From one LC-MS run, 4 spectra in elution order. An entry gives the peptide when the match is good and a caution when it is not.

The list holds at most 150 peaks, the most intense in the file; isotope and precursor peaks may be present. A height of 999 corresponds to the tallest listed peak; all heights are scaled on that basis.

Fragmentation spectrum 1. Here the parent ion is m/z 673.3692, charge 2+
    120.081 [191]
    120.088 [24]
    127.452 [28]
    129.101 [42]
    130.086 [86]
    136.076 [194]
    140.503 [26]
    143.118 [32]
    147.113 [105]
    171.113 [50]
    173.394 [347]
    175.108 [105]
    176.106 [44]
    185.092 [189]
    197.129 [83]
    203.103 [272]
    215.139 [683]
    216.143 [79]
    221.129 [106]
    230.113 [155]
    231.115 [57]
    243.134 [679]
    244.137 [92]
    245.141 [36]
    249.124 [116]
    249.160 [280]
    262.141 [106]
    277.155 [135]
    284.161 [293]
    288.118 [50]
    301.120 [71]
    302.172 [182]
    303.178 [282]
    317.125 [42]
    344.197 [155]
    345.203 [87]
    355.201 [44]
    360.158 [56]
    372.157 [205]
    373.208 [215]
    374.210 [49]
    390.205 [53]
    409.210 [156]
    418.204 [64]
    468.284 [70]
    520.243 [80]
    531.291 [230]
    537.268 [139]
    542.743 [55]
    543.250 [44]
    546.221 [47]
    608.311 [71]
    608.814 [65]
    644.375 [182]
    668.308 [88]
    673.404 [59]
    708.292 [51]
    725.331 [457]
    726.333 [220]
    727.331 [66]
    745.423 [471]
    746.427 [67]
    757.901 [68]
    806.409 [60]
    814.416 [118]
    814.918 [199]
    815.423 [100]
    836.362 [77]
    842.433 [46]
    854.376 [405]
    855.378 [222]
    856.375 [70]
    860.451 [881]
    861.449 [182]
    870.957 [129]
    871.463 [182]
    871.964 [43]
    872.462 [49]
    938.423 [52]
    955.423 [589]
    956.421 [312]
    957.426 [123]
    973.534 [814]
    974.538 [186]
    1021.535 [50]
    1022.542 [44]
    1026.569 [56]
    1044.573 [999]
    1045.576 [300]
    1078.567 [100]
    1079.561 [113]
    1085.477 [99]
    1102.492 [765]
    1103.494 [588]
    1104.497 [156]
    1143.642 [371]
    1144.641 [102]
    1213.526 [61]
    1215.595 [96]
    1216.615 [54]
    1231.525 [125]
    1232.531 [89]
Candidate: TTVALDTIIN[Deamidated]QR
Match probability: 90%
Also possible: TTVALDTIINQ[Deamidated]R (prob. 10%)
Species: Ferrimicrobium acidiphilum
Order not shown by the fragments: Q11-R12
Matched peaks, assuming the first:
1044.573 → y(9)
860.451 → y(7)
973.534 → y(8)
215.139 → internal TI
745.423 → y(6)
1143.642 → y(10)
1045.576 → y(9) isotope
284.161 → b(3)-H2O
303.178 → y(2)
203.103 → b(2)
531.291 → y(4)
373.208 → b(4)
185.092 → b(2)-H2O
974.538 → y(8) isotope
302.172 → b(3)
644.375 → y(5)
861.449 → y(7) isotope
175.108 → a(2)
1144.641 → y(10) isotope
197.129 → internal TI-H2O
216.143 → internal TI isotope
468.284 → b(5)-H2O
746.427 → y(6) isotope
418.204 → y(3)
1026.569 → y(9)-H2O
171.113 → internal VA
374.210 → b(4) isotope
842.433 → y(7)-H2O
355.201 → b(4)-H2O
143.118 → internal VA-CO

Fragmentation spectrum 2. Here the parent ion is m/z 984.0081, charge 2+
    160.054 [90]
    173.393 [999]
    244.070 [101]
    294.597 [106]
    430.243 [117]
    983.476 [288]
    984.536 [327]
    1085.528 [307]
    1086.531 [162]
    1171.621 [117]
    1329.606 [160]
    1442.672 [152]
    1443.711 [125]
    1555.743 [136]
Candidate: ANLLLLDEPTNN[Deamidated]LDPASR
Match probability: 45%
Also possible: ANLLLLDEPTN[Deamidated]NLDPASR (prob. 40%)
Species: Ferrimicrobium acidiphilum
Matched peaks, assuming the first:
1085.528 → y(10)
1086.531 → y(10) isotope
1329.606 → y(12)
1442.672 → y(13)
1555.743 → y(14)
430.243 → y(4)

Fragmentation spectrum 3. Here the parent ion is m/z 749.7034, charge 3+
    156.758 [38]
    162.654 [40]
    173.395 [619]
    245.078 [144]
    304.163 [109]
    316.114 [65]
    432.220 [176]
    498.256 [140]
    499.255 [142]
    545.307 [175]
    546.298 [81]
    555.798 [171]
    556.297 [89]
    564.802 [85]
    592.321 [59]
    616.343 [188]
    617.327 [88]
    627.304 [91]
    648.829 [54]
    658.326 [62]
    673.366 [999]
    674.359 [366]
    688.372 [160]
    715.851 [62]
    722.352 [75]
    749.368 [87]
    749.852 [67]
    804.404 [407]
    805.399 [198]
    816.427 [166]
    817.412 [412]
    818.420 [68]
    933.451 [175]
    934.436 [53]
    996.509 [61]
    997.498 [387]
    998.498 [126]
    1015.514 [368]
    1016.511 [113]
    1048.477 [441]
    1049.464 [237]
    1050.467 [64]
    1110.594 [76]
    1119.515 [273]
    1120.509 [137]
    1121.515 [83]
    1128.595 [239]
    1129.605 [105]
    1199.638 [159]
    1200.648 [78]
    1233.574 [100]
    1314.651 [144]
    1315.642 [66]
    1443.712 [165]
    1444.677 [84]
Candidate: LPSAVGYQ[Deamidated]PTLADEMGALQER
Match probability: 95%
Also possible: -
Species: Ferrimicrobium acidiphilum
Order not shown by the fragments: L1-Y7, P9-T10, E20-R21
Matched peaks:
673.366 → y(6)
1048.477 → y(9)
817.412 → b(8)
804.404 → y(7)
997.498 → b(10)-H2O
1015.514 → b(10)
1119.515 → y(10)
1128.595 → b(11)
616.343 → y(5)
432.220 → y(3)
545.307 → y(4)
933.451 → y(8)
1443.712 → b(14)
688.372 → b(7)
1199.638 → b(12)
245.078 → internal DE
1314.651 → b(13)
498.256 → internal PTLAD
1120.509 → y(10) isotope
998.498 → b(10)-H2O isotope
1016.511 → b(10) isotope
304.163 → y(2)
1129.605 → b(11) isotope
627.304 → internal PTLADE
1121.515 → y(10) 2nd isotope
1200.648 → b(12) isotope
1110.594 → b(11)-H2O
818.420 → b(8) isotope
316.114 → internal ADE
658.326 → y(12)-H2O++
715.851 → y(13)++

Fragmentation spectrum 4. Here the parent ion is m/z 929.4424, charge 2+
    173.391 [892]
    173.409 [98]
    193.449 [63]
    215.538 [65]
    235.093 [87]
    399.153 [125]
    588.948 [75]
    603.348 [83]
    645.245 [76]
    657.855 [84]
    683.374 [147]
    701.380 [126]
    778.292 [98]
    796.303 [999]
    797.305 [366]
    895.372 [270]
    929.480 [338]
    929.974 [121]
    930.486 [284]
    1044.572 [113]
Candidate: SITSLQAVYVPADDYTD
Match probability: 90%
Also possible: -
Species: Ferrimicrobium acidiphilum
Order not shown by the fragments: S1-A7, V8-Y9, P11-Y15, T16-D17
Matched peaks:
796.303 → y(7)
797.305 → y(7) isotope
895.372 → y(8)
683.374 → b(7)-H2O
701.380 → b(7)
399.153 → internal PADD
1044.572 → b(10)-H2O
778.292 → y(7)-H2O
235.093 → y(2)

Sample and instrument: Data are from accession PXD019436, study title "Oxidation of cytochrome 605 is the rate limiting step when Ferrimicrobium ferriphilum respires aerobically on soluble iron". Taxonomy: Ferrimicrobium acidiphilum DSM 19497. Recorded for this sample: run type: fraction series; strain: DSM 19497; material: cells; fraction: basic reverse phase fraction 08. The protease here was trypsin. Which instrument and fragmentation? Orbitrap Fusion and HCD.